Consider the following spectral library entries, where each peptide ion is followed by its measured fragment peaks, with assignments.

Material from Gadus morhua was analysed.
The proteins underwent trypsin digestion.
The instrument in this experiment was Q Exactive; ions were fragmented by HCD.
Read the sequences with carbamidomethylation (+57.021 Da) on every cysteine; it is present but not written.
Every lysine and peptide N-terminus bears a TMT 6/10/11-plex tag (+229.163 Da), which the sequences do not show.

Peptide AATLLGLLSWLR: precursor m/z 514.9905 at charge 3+
110.072: 15
120.081: 6
123.081: 7
124.112: 3
125.213: 4
125.221: 4
125.224: 13
125.231: 5
125.233: 10
125.239: 5
125.242: 16
125.245: 10
125.246: 9
125.251: 5
125.254: 4
125.260: 3
125.262: 9
125.270: 3
125.273: 4
125.279: 8
125.282: 24
125.286: 5
125.292: 5
125.298: 4
125.301: 17
125.305: 3
125.311: 4
125.320: 8
125.339: 4
133.086: 4
143.118: 10 [internal LG-CO]
156.113: 3
158.092: 5 [y1-NH3+]
159.092: 17 [imm(W)]
171.113: 7 [internal LG]
173.128: 3
175.119: 34 [y1+]
184.073: 42
199.181: 5
217.133: 3
230.170: 46 [intact tag]
245.181: 3
246.124: 7 [internal SW-CO]
248.181: 49
262.184: 3
263.192: 10
271.176: 11 [y2-NH3+]
272.175: 3
273.213: 6 [a1+]
274.118: 12 [internal SW]
284.197: 5 [internal LLG]
288.203: 7 [y2+]
291.223: 6
301.207: 10 [b1+]
317.202: 3
344.249: 4 [a2+]
347.713: 3
361.710: 10
369.192: 4 [internal LSW-H2O]
371.189: 3
372.244: 17 [b2+]
376.276: 8
387.203: 3 [internal LSW]
429.265: 8
445.297: 9 [a3+]
455.281: 17 [b3-H2O+]
457.255: 4 [y3-NH3+]
472.289: 4
473.292: 85 [b3+]
474.279: 15 [y3+]
489.360: 6
500.907: 4
501.051: 13
501.205: 7
524.307: 7
542.350: 5
543.304: 3 [y4-H2O+]
544.288: 4 [y4-NH3+]
558.382: 19 [a4+]
561.314: 76 [y4+]
568.366: 14 [b4-H2O+]
585.354: 11
586.376: 100 [b4+]
637.432: 4
671.465: 3 [a5+]
674.398: 54 [y5+]
699.461: 19 [b5+]
722.415: 5
756.482: 85 [b6+]
787.482: 11 [y6+]
826.492: 3 [y7-H2O+]
841.569: 4 [a7+]
844.504: 50 [y7+]
853.360: 4
869.565: 14 [b7+]
957.587: 7 [y8+]
1079.615: 4
1161.085: 3
1333.318: 5
1333.414: 4
Est. probability: 99%

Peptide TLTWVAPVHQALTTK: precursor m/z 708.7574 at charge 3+
110.072: 100 [imm(H)]
120.081: 40
125.233: 3
125.241: 10
125.251: 4
125.281: 8
125.300: 6
136.076: 8
155.093: 11
159.092: 12 [imm(W)]
165.102: 4
167.081: 4
169.097: 5 [internal AP]
169.133: 8 [internal PV-CO]
175.119: 5
176.159: 4
188.160: 4
197.128: 4 [internal PV]
197.772: 5
197.778: 4
200.103: 4 [internal QA]
212.103: 4
230.170: 54 [intact tag]
237.134: 3 [internal VH]
241.064: 5
248.181: 80
249.098: 7
265.129: 4
266.124: 22 [internal HQ]
303.222: 3 [a1+]
306.192: 4
319.151: 6
331.217: 13 [b1+]
334.187: 5 [internal PVH]
337.161: 5 [internal HQA]
343.254: 3
344.213: 9
351.213: 4
366.218: 3
370.106: 8
376.275: 39 [y1+]
390.200: 10
415.752: 11
436.773: 4 [y6-H2O++]
443.798: 4
444.301: 17 [b2+]
451.270: 7
462.245: 5 [internal PVHQ]
477.323: 35 [y2+]
479.837: 3
493.835: 5
496.789: 10
499.797: 3
501.046: 5
501.323: 4
514.308: 14 [y7++]
527.339: 4 [b3-H2O+]
533.283: 7 [internal PVHQA]
540.967: 8
545.349: 37 [b3+]
578.370: 61 [y3+]
599.383: 4
603.862: 8
612.368: 5 [y9++]
616.296: 8
617.860: 14 [b9++]
626.374: 11
681.889: 13 [b10++]
687.333: 13
687.399: 3
691.455: 44 [y4+]
701.438: 5
703.083: 3 [p-NH3+++]
703.437: 7 [a4+]
713.418: 11 [b4-H2O+]
717.408: 9 [b11++]
717.910: 11 [b11++ isotope]
731.428: 63 [b4+]
744.481: 4 [y5-H2O+]
762.492: 71 [y5+]
780.392: 3
800.416: 6
802.503: 8 [a5+]
810.948: 4
819.954: 5
830.497: 62 [b5+]
855.474: 7
872.540: 6 [y6-H2O+]
873.524: 14 [y6-NH3+]
890.550: 33 [y6+]
900.533: 3
901.534: 92 [b6+]
905.007: 6
998.587: 7 [b7+]
1027.609: 12 [y7+]
1069.661: 6 [a8+]
1097.655: 31 [b8+]
1223.731: 5 [y9+]
1259.616: 4
2004.181: 4
Est. probability: 99%